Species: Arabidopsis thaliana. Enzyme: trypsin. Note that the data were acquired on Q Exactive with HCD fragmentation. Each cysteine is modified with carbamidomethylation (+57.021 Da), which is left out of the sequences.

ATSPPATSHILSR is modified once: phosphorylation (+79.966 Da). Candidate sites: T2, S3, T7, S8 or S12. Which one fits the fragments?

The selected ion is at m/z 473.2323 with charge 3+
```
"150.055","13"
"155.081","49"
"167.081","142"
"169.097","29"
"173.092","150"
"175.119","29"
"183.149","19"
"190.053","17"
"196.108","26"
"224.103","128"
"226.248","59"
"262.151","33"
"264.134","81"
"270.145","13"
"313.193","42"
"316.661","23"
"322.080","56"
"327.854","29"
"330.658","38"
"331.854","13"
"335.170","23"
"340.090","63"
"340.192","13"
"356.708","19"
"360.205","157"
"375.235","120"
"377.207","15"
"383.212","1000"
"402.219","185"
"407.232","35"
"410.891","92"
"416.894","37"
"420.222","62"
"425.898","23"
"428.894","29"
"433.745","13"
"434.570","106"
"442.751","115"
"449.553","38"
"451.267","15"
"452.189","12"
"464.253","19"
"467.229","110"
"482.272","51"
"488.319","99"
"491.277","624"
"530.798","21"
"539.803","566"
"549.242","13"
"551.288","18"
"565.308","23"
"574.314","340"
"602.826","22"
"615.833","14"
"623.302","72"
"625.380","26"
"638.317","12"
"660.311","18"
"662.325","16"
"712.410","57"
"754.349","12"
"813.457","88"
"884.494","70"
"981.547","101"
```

The fragment evidence, b2 at 173.092 and y11++ at 623.302, agrees with S3 but not with T2. Supporting ion data: y8++ at 442.751, y9++ at 491.277 and y10++ at 539.803. Fit: S3, not T7. S3 accounts for y8++ at 442.751, y9++ at 491.277 and y10++ at 539.803, which S8 cannot do. So it is S3: ATS(ph)PPATSHILSR.

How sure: 99%
Ion assignments:
| m/z | ion |
|---|---|
| 175.119 | y1 |
| 262.151 | y2 |
| 375.235 | y3 |
| 488.319 | y4 |
| 625.380 | y5 |
| 313.193 | y5++ |
| 712.410 | y6 |
| 356.708 | y6++ |
| 813.457 | y7 |
| 407.232 | y7++ |
| 884.494 | y8 |
| 442.751 | y8++ |
| 981.547 | y9 |
| 491.277 | y9++ |
| 539.803 | y10++ |
| 360.205 | y10+++ |
| 623.302 | y11++ |
| 449.553 | y12+++ |
| 173.092 | b2 |
| 340.090 | b3 |
| 433.745 | y8-H2O++ |
| 482.272 | y9-H2O++ |
| 530.798 | y10-H2O++ |
| 574.314 | y11-H3PO4++ |
| 155.081 | b2-H2O |
| 322.080 | b3-H2O |
| 467.229 | precursor-H2O+++ |
| 169.097 | internal PA |
| 270.145 | internal PAT |
| 451.267 | internal SHIL |